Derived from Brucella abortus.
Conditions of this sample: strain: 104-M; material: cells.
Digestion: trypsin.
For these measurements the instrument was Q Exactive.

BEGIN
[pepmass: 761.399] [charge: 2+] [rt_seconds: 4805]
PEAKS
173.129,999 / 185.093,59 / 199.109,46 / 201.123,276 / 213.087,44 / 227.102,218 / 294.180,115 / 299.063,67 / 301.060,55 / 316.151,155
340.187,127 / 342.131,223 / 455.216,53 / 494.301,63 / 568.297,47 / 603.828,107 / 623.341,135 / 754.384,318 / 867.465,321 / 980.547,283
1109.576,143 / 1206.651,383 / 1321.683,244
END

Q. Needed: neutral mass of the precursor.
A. The value is 1520.783 Da, the product of (m/z − 1.00728) and 2.

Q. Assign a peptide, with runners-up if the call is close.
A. TVDPELLMESLFK
Confidence: very high

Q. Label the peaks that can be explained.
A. a2 = 173.129, int. DP-CO = 185.093, int. PE-CO = 199.109, b2 = 201.123, int. DP = 213.087, int. PE = 227.102, y2 = 294.180, b3 = 316.151, int. PEL = 340.187, int. DPE = 342.131, int. DPEL = 455.216, y4 = 494.301, y10++ = 603.828, y5 = 623.341, y6 = 754.384, y7 = 867.465, y8 = 980.547, y9 = 1109.576, y10 = 1206.651, y11 = 1321.683

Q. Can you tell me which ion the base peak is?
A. That's a2 at m/z 173.129, in other words the first 2 residues (TV), charge 1+, minus CO.

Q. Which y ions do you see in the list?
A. y2, y4, y5, y6, y7, y8, y9, y10 and y11.

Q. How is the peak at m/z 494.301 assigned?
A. That's y4 at m/z 494.301, in other words the last 4 residues (SLFK), charge 1+.